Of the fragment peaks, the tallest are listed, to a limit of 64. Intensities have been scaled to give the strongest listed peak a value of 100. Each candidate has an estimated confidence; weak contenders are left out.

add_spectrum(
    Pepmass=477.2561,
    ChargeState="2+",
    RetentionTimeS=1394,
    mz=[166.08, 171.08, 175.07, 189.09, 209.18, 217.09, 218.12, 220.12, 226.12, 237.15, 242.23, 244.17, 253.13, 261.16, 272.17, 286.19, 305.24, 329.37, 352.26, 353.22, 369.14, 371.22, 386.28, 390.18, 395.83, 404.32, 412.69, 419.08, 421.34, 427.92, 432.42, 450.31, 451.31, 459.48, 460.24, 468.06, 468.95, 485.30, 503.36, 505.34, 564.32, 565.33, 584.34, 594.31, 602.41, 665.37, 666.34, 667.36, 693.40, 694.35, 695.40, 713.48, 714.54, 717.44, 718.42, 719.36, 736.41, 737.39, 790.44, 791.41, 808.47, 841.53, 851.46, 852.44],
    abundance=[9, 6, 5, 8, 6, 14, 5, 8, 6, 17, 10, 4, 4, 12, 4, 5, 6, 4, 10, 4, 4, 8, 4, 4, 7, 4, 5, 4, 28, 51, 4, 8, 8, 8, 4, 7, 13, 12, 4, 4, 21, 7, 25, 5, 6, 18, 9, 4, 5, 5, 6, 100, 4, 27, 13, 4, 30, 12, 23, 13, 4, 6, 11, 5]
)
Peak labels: y2 = 261.16, y3 = 390.18, y4 = 503.36, y5 = 602.41, y6 = 717.44, y7(2+) = 427.92, b2 = 237.15, b3 = 352.26, b4 = 451.31, b5 = 564.32, b6 = 693.40, y2-17 = 244.17, y4-18 = 485.30, y5-18 = 584.34, b2-17 = 220.12, b7-17 = 790.44, a2 = 209.18, a6 = 665.37, b5+i = 565.33, y6+i = 718.42, b7-17+i = 791.41
ID: VHDVLENK
Confidence: 99%
Chemical formula: C41H68N12O14 | Monoisotopic mass: 952.4978 Da | Bond coverage: 6 of 7 | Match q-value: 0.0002 | Measured neutral mass: 952.498 Da

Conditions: Sample conditions: organism: enrichment culture (Acetobacterium wieringae and Comamonas sp.); material: cells; medium: H2/bicarbonate minimal medium; treatment: no isoprene; time: 10 days. Proteolytic enzyme: trypsin. Precursors were fragmented using HCD; instrument: Orbitrap Fusion Lumos. The fragment scans are low resolution (about ±0.5 m/z).